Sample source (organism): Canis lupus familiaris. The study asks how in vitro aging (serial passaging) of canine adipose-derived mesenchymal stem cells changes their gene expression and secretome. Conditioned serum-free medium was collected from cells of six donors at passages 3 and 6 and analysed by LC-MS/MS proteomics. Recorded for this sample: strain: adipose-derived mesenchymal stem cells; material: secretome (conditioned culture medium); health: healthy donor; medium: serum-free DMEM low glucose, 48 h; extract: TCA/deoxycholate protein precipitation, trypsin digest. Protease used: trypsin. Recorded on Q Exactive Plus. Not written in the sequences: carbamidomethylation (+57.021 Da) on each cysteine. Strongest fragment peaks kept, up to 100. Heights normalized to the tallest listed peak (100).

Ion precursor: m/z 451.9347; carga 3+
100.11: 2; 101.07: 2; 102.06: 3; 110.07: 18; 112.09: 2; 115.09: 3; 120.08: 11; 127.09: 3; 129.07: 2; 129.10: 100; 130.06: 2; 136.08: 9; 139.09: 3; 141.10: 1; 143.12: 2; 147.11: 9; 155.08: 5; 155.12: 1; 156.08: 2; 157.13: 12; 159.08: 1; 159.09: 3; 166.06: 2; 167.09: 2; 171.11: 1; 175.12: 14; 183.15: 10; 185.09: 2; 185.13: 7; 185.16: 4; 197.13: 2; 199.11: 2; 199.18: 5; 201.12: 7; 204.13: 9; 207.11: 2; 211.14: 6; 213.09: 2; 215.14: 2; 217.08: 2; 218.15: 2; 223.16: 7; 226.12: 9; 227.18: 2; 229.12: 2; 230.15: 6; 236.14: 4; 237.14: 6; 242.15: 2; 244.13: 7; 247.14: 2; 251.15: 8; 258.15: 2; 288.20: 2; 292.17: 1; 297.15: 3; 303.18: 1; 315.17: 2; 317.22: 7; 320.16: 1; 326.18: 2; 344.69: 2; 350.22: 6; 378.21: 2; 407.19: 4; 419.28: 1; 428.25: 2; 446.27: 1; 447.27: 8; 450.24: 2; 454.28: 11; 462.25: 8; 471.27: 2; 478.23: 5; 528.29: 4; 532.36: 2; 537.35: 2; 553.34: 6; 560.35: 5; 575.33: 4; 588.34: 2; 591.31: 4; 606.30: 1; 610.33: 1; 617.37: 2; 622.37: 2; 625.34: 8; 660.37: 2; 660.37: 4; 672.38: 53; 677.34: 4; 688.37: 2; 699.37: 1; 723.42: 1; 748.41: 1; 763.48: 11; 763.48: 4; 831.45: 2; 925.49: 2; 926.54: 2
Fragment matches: 147.11 = y1, 204.13 = y2, 317.22 = y3, 454.28 = y4, 553.34 = y5, 763.48 = y7, 926.54 = y8, 185.13 = b2, 428.25 = b4, 591.31 = b5, 688.37 = b6, 344.69 = b6^2, 129.10 = y1-18, 157.13 = a2, 660.37 = a6, 315.17 = internal ADK, 350.22 = internal IVH, 407.19 = internal DKY, 447.27 = internal PIVH, 478.23 = internal ADKY, 560.35 = internal PIVHI, 110.07 = imm(H), 136.08 = imm(Y)
Proposed peptides:
#1 LADKYPIVHIGK 99%
Mods: none
Theoretical neutral mass: 1352.7816 Da
Explained intensity: 45%
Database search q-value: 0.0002
Protein's organism: Canis lupus